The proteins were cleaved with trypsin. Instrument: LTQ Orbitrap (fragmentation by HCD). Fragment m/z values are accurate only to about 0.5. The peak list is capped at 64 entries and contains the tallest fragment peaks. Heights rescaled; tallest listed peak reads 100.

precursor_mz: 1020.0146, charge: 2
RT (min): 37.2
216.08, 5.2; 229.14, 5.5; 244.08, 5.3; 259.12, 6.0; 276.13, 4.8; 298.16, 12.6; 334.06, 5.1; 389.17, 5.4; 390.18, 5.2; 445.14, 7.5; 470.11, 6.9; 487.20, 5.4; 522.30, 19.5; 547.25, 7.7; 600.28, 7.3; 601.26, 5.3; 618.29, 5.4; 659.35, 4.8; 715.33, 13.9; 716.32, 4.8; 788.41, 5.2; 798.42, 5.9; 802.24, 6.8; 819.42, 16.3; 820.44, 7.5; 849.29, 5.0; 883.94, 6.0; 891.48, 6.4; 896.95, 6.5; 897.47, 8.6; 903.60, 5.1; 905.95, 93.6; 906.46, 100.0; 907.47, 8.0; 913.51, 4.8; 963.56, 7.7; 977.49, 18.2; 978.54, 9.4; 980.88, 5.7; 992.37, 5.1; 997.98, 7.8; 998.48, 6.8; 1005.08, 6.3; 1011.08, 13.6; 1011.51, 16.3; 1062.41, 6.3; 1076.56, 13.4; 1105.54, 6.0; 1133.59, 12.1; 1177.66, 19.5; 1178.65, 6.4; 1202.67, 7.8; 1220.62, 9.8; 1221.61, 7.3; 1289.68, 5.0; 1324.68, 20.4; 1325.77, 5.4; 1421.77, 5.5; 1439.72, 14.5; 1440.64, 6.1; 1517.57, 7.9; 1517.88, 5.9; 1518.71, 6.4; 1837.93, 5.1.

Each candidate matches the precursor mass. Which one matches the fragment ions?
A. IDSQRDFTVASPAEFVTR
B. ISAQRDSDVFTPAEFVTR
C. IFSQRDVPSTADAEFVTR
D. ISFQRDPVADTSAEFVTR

Selected: A, IDSQRDFTVASPAEFVTR.

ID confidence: high
Fragment ions: 906.46 y8+; 905.95 y16++; 1324.68 y12+; 1177.66 y11+; 522.30 y4+; 977.49 y9+; 819.42 y7+; 1439.72 y13+; 715.33 b6+; 1011.08 parent-H2O++; 1076.56 y10+; 298.16 b3-H2O+; 1133.59 b10+; 1220.62 b11+; 978.54 y9+ M+1; 907.47 y8+ M+1; 1517.57 b14+; 1202.67 b11-H2O+; 820.44 y7+ M+1; 1221.61 b11+ M+1; 600.28 b5+; 896.95 y16-H2O++; 1178.65 y11+ M+1; 1062.41 b9+; 1440.64 y13+ M+1; 259.12 y2-NH3+; 1105.54 a10+; 798.42 y14++; 229.14 b2+; 1421.77 y13-H2O+; 1325.77 y12+ M+1; 1289.68 a12+; 659.35 b12++; 276.13 y2+; 716.32 b6+ M+1